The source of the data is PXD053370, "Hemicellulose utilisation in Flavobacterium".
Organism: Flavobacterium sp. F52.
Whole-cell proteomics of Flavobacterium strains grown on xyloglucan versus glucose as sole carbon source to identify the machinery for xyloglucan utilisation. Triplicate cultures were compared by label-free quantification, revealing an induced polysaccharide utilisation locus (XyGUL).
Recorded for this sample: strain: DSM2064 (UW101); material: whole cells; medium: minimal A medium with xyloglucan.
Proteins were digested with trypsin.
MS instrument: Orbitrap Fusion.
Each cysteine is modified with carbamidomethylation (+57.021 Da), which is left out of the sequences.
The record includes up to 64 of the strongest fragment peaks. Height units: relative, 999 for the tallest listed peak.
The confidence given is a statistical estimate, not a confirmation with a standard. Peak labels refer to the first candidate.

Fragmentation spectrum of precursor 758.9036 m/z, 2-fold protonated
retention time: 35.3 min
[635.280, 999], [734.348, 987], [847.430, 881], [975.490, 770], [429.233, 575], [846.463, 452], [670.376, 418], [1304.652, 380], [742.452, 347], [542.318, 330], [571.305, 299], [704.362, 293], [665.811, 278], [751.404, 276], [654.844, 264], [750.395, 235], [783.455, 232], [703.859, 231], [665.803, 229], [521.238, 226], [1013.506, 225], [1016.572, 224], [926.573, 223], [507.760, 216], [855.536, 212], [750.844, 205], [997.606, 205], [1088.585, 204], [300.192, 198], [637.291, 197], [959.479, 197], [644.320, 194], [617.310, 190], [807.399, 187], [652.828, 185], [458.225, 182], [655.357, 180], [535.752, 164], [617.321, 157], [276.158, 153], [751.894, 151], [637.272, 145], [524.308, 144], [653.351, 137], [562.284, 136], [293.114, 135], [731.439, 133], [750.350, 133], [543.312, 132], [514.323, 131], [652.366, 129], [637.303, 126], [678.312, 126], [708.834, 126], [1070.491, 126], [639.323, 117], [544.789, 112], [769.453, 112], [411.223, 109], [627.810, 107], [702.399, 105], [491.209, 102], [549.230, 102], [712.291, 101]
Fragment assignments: y2 at 276.158, y4 at 521.238, y5 at 635.280, y6 at 734.348, y7 at 847.430, y8 at 975.490, y9 at 1088.585, y9++ at 544.789, y11 at 1304.652, y11++ at 652.828, b3 at 300.192, b4 at 429.233, b5 at 542.318, b6 at 670.376, b7 at 783.455, y11-NH3++ at 644.320, b4-H2O at 411.223, b5-H2O at 524.308, b6-H2O at 652.366, b6-NH3 at 653.351, a5 at 514.323, parent-NH3++ at 750.395, internal-SELQ at 458.225
Rank 1: IVSELQLVNNMEK
Match probability: 99%
Elemental formula: C65H113N17O22S; Calculated monoisotopic mass: 1515.7967 Da; Precursor error: -2.7 ppm; Cleavages seen: 9 of 12; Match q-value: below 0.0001; Protein match: Peptide chain release factor 1 (prfA, A0A444VYB4); Protein positions: 338-350; Measured neutral mass: 1515.793 Da